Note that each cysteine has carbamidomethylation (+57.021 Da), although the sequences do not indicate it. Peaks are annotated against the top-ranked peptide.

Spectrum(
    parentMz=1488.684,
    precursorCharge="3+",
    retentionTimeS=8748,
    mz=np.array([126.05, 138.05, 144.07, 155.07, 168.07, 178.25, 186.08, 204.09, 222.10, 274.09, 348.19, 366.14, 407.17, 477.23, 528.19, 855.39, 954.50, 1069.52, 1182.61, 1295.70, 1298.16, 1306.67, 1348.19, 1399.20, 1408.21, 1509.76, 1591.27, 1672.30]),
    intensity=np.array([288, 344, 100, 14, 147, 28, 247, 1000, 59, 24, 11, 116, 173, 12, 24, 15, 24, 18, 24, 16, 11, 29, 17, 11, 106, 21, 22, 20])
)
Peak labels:
- 204.09: HexNAc
- 138.05: HexNAc fragment
- 186.08: HexNAc-H2O
- 168.07: HexNAc-2H2O
- 366.14: HexHexNAc
- 1408.21: Y1++
- 144.07: HexNAc fragment
- 1306.67: Y0++
- 954.50: y8
- 1182.61: y10
- 528.19: Hex2HexNAc
- 1509.76: Y2++
- 1069.52: y9
- 1295.70: y11
- 477.23: y4
- 348.19: y3
Potential peptides:
#1 AFENVTDLQWLILDHNLLENSK with an N-glycan of about 1851 Da, composition not settled, taking the precursor as the M+1 isotope peak	0.90
Measured neutral mass: 4463.030 Da

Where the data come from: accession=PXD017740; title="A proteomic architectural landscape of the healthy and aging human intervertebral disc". Origin (species): Homo sapiens. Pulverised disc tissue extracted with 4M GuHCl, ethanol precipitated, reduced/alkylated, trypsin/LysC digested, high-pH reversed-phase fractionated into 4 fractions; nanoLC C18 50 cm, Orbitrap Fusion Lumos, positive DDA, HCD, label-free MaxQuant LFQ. Sample conditions: material: intervertebral disc; extract: 4M guanidine hydrochloride extract, tryptic peptides; fraction: high pH reversed-phase fraction 2. Digestion: trypsin. For these measurements the instrument was Orbitrap Fusion Lumos and fragmentation was done by HCD.